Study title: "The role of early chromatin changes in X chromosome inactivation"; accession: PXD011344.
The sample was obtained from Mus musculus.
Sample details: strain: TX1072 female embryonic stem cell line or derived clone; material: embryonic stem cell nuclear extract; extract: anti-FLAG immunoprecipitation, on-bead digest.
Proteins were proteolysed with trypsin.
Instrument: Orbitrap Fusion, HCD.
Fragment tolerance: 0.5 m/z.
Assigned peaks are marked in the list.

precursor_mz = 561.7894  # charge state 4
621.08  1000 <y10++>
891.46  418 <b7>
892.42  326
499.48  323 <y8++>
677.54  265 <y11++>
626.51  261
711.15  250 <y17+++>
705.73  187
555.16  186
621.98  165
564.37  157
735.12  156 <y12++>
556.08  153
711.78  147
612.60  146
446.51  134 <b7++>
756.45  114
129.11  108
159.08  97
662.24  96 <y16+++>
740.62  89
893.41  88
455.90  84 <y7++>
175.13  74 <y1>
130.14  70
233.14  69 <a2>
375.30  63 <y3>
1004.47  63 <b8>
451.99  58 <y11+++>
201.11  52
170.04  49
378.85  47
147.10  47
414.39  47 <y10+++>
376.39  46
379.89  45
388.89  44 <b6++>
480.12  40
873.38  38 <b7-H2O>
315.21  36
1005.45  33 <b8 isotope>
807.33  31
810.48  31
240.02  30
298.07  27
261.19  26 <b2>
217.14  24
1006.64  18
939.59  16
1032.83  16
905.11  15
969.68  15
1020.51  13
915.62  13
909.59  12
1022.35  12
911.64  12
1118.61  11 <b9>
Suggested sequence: LFREETDINESIRHEVTR
Conf.: 99%
Monoisotopic mass: 2243.1295 Da
Error: -0.4 ppm
Matched intensity: 53%
Bonds covered: 10 of 17
Protein: Unconventional myosin-Va (Myo5c, E9Q1F5)
Protein positions: 1186-1203
Organism: Mus musculus
Residues whose order the peaks leave open: R3-T6, I12-E15, V16-T17